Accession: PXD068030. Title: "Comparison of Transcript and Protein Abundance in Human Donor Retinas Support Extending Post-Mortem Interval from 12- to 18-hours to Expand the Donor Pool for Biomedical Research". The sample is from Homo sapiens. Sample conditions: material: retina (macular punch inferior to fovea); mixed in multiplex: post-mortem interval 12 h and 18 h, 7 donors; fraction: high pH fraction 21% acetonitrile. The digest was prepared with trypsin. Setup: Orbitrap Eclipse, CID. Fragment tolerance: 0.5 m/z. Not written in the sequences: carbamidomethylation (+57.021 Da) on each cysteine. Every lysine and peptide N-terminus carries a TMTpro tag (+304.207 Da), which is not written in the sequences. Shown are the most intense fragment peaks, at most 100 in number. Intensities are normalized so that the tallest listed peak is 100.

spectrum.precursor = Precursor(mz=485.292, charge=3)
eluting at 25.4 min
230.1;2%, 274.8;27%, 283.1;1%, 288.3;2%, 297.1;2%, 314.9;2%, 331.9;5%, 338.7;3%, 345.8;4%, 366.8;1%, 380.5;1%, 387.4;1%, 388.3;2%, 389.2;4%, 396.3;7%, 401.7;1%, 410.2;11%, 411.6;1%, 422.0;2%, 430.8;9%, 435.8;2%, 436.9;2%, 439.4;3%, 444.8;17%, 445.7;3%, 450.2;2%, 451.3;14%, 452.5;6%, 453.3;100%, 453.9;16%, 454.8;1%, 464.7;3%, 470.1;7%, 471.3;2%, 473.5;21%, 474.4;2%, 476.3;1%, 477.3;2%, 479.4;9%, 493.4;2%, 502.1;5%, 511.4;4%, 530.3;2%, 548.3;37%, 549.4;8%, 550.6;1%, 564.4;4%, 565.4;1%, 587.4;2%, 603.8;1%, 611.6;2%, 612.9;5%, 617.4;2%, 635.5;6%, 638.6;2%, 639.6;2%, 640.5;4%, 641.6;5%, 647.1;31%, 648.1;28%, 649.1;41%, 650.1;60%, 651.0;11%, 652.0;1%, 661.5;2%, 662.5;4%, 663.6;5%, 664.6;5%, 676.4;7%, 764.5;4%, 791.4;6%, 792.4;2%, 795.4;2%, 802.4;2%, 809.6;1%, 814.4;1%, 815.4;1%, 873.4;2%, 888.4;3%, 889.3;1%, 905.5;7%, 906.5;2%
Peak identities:
* 451.3 = y(1) +K
* 548.3 = y(2) +P
* 274.8 = y(2)++
* 663.6 = y(3) +D
* 662.5 = b(3) +FIP
* 791.4 = b(4) +E
* 453.9 = b(5)++ +D
* 888.4 = b(5)-H2O
* 444.8 = b(5)-H2O++
* 479.4 = precursor-H2O+++
* 549.4 = y(2) iso1
Best match: FIPEDPK
Estimated confidence: 99%
PTMs: only the fixed ones | Formula: C56[13C]14H110N10[15N]4O18 | Calculated mass: 1452.8474 Da | Taxon: Homo sapiens | Precursor neutral mass: 1452.854 Da | Order taken from the database: F1-P3